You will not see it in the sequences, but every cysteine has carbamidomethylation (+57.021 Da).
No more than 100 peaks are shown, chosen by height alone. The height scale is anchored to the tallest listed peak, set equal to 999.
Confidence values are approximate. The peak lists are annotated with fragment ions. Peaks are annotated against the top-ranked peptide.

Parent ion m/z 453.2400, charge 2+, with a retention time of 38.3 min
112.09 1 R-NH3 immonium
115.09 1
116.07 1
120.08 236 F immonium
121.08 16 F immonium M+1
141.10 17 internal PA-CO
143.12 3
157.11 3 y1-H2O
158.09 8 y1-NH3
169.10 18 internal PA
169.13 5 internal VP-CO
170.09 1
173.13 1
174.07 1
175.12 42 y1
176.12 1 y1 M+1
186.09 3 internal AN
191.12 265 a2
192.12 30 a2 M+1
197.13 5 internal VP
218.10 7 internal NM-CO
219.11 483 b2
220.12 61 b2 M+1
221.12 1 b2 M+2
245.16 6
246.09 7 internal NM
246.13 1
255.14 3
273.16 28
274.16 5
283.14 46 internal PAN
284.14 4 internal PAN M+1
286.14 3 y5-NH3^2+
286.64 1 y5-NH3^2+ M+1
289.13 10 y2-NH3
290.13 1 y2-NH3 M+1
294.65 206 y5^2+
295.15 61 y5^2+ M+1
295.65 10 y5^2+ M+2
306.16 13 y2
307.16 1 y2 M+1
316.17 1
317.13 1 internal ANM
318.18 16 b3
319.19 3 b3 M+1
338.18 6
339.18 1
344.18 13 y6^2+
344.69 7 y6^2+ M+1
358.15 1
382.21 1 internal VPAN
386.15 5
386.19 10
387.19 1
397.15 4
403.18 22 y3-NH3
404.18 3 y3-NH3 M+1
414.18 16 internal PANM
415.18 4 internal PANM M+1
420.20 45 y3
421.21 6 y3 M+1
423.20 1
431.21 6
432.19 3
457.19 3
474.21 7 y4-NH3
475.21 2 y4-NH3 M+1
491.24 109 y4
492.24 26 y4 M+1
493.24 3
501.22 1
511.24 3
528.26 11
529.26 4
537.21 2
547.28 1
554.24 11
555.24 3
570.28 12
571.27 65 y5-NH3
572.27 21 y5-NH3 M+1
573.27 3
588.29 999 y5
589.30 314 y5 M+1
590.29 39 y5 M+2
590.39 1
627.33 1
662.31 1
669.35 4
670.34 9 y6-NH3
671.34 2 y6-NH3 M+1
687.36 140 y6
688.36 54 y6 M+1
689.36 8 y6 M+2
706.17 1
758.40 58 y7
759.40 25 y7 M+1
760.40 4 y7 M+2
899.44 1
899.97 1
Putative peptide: FAVPANMR 90%
Mods: none | Mass error: +7.2 ppm | Bonds covered: 7 of 7 | Source protein: Persulfide dioxygenase ETHE1, mitochondrial (ETHE1, O95571) | Location: 239-246 | Organism: Homo sapiens | Observed mass: 904.465 Da

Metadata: The biological material was derived from Homo sapiens. Fragmentation mode: HCD.